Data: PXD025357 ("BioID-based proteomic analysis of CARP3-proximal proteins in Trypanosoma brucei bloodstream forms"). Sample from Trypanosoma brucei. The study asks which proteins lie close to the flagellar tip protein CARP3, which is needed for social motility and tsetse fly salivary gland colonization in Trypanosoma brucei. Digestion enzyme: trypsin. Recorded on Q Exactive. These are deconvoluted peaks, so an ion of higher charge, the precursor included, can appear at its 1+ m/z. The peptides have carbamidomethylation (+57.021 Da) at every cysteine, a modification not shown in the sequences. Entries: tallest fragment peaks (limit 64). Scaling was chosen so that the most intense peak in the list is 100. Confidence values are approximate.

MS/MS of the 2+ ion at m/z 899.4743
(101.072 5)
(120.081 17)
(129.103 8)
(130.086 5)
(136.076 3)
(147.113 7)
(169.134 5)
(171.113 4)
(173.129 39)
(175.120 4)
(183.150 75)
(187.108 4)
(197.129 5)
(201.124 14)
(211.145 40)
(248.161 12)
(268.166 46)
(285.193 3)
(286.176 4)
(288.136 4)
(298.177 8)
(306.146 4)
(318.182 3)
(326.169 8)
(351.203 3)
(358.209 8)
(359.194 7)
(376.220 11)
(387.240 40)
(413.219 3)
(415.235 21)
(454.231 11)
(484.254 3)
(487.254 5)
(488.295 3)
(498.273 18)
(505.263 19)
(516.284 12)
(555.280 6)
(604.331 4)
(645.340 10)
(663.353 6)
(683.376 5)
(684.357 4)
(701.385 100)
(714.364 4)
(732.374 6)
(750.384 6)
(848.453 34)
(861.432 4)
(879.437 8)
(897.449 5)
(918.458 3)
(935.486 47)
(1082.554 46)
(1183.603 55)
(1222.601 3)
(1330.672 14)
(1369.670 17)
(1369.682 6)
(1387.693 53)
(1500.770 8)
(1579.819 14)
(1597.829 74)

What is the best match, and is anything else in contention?
* TVPLGFTFSFPVEQTK, secure, 99%

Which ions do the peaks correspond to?
101.072 [imm. Q], 120.081 [imm. F], 129.103 [y1-H2O], 130.086 [y1-NH3], 147.113 [y1], 169.134 [int(VP-CO)], 171.113 [int(LG)], 173.129 [a2], 183.150 [int(PL-CO)], 197.129 [int(VP)], 201.124 [b2], 211.145 [int(PL)], 248.161 [y2], 268.166 [int(PLG)], 288.136 [int(GFT-H2O)], 298.177 [b3], 306.146 [int(GFT)], 318.182 [int(LGF)], 326.169 [int(PVE)], 358.209 [y3-H2O], 359.194 [y3-NH3], 376.220 [y3], 415.235 [int(PLGF)], 454.231 [int(PVEQ)], 487.254 [y4-H2O], 505.263 [y4], 516.284 [int(PLGFT)], 555.280 [int(PVEQT)], 604.331 [y5], 663.353 [int(PLGFTF)], 683.376 [y6-H2O], 684.357 [y6-NH3], 701.385 [y6], 848.453 [y7], 918.458 [y8-NH3], 935.486 [y8], 1082.554 [y9], 1183.603 [y10], 1330.672 [y11], 1369.682 [y12-H2O], 1387.693 [y12], 1500.770 [y13], 1579.819 [y14-H2O], 1597.829 [y14]

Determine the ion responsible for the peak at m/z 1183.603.
m/z 1183.603 is assigned as y10, that is, the last 10 residues (TFSFPVEQTK), charge 1+.

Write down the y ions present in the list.
y1, y2, y3, y4, y5, y6, y7, y8, y9, y10, y11, y12, y13 and y14.

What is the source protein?
Phosphotransferase (Tb10.70.5800, Q38C41), residues 153 to 168 (shared; other genes: 1).

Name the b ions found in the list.
b2 and b3.